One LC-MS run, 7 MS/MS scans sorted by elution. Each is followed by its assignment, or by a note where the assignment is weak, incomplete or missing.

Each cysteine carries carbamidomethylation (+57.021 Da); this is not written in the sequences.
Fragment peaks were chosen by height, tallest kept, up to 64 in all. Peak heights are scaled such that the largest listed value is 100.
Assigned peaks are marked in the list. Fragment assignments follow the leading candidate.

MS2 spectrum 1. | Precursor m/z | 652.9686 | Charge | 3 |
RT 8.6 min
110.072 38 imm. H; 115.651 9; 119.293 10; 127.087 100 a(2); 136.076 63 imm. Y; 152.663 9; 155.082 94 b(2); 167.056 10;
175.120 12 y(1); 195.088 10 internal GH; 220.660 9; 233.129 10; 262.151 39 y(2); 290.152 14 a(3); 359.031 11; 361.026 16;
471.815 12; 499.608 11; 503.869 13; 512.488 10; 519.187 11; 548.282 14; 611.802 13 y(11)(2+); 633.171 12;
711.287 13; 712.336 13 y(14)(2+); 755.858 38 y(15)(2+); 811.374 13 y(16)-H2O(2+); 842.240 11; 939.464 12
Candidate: GPYESGSGHSSGLGHRESR (confidence 0.90)
Matched intensity: 69% | Order not shown by the fragments: G1-P2, Y3-E4, G6-G8, H9-E17

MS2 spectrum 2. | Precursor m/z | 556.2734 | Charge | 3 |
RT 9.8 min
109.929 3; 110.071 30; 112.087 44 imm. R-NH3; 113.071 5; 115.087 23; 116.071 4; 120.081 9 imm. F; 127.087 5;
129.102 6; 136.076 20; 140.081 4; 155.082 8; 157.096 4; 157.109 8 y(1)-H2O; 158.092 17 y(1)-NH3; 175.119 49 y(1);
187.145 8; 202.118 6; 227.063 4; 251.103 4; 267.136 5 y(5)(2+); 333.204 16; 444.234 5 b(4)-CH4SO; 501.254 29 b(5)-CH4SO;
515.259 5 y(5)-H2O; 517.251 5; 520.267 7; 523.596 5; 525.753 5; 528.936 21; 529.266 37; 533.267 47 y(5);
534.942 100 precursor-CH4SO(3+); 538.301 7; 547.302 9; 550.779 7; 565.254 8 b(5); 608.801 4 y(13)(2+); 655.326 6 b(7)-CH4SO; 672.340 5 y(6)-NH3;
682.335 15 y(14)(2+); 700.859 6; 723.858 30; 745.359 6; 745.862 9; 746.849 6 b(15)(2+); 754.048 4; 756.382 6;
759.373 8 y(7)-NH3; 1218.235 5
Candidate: RM[Oxidation]FGGPGTASRPSSSR (confidence 0.90)
Matched intensity: 54% | Order not shown by the fragments: R1-M2, P6-R11, P12-S15

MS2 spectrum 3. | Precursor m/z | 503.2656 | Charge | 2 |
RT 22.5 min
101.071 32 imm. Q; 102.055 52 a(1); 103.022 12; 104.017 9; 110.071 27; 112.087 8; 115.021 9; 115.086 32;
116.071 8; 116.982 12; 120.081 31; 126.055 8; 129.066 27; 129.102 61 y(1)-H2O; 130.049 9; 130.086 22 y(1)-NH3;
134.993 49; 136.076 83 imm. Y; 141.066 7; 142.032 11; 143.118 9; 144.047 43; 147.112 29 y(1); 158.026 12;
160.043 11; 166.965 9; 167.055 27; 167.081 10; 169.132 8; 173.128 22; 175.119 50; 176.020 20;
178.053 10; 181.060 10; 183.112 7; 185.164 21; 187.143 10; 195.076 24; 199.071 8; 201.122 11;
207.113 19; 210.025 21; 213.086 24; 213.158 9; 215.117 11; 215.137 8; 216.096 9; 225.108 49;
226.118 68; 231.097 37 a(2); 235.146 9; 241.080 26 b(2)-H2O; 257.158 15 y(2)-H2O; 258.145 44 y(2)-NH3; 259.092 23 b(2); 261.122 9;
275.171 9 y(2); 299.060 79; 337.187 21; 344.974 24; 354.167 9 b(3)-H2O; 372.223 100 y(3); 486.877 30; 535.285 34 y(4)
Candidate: EEIVYPQK (confidence 0.85); alternatively other (confidence 0.15)
Matched intensity: 37% | Order not shown by the fragments: I3-V4

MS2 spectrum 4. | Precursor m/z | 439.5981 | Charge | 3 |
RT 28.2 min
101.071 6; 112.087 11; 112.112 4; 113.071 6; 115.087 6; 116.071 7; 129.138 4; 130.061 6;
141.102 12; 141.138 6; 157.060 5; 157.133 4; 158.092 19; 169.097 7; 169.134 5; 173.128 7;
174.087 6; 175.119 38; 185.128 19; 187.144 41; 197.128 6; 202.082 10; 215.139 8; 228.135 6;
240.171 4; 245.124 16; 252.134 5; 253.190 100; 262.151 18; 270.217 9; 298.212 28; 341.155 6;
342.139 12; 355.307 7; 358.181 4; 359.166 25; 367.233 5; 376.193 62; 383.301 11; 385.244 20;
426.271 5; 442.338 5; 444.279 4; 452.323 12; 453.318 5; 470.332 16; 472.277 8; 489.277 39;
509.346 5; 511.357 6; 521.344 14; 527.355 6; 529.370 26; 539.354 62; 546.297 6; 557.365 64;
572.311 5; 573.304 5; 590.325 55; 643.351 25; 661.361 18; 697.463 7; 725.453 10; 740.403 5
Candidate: no reliable match

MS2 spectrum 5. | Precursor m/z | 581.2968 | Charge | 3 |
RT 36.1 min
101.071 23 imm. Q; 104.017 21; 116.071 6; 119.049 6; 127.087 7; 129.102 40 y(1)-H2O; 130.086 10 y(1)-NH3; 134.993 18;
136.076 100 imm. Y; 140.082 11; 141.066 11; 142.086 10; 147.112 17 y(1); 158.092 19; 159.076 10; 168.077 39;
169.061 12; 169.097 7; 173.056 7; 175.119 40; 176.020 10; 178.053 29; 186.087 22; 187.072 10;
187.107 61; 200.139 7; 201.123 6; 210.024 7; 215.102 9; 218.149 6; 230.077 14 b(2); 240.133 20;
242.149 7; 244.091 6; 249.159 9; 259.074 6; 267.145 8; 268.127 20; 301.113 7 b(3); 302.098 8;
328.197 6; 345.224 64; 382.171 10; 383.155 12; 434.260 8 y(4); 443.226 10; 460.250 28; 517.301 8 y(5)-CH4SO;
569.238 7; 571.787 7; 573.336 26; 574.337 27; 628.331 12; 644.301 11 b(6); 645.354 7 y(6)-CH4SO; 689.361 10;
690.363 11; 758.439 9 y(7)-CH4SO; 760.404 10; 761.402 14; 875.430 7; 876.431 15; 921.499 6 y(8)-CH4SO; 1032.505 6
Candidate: DNAKNTLYLQM[Oxidation]SSLK (confidence 0.90)
Matched intensity: 26% | Order not shown by the fragments: D1-N2, K4-T6, L7-M11, S12-L14

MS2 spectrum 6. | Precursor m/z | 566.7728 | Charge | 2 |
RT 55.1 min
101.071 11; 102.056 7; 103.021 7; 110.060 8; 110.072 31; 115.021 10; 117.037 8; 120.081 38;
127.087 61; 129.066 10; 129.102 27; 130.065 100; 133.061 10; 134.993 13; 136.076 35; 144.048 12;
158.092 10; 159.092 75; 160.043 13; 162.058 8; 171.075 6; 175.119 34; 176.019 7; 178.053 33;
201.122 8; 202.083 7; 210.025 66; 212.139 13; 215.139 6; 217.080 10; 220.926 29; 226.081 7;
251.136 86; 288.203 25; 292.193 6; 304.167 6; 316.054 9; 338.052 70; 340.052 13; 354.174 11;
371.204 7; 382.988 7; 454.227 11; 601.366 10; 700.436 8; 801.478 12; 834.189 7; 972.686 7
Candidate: unassigned

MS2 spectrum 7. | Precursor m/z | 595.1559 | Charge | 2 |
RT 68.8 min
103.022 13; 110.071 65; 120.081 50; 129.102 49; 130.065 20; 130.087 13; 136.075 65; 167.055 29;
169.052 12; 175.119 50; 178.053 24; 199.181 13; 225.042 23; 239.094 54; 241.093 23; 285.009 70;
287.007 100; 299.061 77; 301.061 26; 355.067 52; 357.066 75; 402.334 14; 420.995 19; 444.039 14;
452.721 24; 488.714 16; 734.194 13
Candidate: unidentified

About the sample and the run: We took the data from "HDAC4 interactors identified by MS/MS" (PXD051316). Organism: Homo sapiens. Conditions of this sample: strain: SK-LMS-1; material: cell lysate; genotype: HDAC4-GFP expression; treatment: HDAC4-GFP pull-down (GFP-Trap beads); extract: immunoprecipitate, in-gel trypsin digest; method: nano LC-MS/MS, Top20 data-dependent acquisition. Digestion: trypsin. The technique used to fragment the peptides was HCD.